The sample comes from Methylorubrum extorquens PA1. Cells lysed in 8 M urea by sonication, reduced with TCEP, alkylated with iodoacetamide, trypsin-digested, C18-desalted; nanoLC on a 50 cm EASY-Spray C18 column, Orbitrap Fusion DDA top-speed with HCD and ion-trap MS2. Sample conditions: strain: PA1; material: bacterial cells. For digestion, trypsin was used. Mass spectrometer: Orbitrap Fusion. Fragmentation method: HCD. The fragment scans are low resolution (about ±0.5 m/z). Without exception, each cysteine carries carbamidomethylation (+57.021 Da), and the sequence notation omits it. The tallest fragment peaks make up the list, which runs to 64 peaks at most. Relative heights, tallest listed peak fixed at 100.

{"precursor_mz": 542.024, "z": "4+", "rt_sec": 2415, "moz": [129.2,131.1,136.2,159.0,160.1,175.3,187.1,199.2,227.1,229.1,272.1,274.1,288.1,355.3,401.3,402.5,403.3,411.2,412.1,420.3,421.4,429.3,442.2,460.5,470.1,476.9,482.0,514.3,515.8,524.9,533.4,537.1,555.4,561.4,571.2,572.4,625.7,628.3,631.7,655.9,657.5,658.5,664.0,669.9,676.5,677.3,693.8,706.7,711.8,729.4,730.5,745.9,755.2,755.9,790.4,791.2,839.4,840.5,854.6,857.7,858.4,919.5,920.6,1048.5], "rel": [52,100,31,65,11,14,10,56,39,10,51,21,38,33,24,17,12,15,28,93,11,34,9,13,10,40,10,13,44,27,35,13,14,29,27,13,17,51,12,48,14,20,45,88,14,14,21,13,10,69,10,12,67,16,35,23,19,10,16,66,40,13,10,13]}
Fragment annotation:
| m/z | ion |
|---|---|
| 175.3 | y1 |
| 288.1 | y2 |
| 561.4 | y5 |
| 676.5 | y6 |
| 919.5 | y8 |
| 1048.5 | y9 |
| 524.9 | y9^2 |
| 655.9 | y11^2 |
| 706.7 | y12^2 |
| 755.2 | y13^2 |
| 790.4 | y14^2 |
| 854.6 | y15^2 |
| 669.9 | y18^3 |
| 159.0 | b2 |
| 274.1 | b3 |
| 657.5 | b7 |
| 131.1 | a2 |
| 745.9 | b14^2 or y13-18^2 |
| 136.2 | Imm-Y |
| 920.6 | y8 M+1 |
Hits: {"SADALKAPTYVEDKDSGELR": 0.99}
PTMs: none; Molecular formula: C92H149N25O35; Cleavages seen: 13 of 19; Protein: Large ribosomal subunit protein bL32 (rpmF, A9W7T2)